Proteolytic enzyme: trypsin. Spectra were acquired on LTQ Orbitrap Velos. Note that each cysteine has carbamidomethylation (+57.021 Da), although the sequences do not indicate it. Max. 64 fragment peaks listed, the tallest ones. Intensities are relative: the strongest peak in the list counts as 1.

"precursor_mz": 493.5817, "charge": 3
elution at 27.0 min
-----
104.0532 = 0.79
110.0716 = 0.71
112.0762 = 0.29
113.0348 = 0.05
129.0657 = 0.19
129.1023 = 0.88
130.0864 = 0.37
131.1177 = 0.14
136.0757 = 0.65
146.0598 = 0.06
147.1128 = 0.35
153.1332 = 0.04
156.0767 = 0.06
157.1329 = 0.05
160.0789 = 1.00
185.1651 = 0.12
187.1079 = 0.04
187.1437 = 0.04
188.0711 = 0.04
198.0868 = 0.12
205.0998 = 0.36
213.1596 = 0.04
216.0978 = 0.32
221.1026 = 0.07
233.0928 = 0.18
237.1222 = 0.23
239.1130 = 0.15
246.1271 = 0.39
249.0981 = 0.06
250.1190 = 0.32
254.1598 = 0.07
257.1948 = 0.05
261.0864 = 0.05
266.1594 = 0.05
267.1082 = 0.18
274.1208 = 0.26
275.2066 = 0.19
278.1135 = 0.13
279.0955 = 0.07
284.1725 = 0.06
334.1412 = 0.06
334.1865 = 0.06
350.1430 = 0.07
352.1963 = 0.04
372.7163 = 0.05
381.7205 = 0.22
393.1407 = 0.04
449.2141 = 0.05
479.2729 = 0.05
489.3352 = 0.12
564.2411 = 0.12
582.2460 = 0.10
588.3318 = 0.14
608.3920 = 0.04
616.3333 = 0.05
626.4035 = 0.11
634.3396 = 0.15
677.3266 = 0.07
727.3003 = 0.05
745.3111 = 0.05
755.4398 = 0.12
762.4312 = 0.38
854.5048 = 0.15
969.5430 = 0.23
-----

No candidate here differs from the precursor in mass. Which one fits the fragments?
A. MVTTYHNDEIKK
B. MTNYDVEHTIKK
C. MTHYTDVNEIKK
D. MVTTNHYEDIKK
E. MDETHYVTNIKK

B: MTNYDVEHTIKK.

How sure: 99%
What each peak is: imm. M at 104.0532, imm. H at 110.0716, y1-H2O at 129.1023, y1-NH3 at 130.0864, imm. Y at 136.0757, y1 at 147.1128, a2 at 205.0998, b2 at 233.0928, y2-H2O at 257.1948, y2 at 275.2066, int HTI-H2O at 334.1865, int HTI at 352.1963, int NYD at 393.1407, y4 at 489.3352, y5-H2O at 608.3920, y5 at 626.4035, y6 at 755.4398, y7 at 854.5048, y8 at 969.5430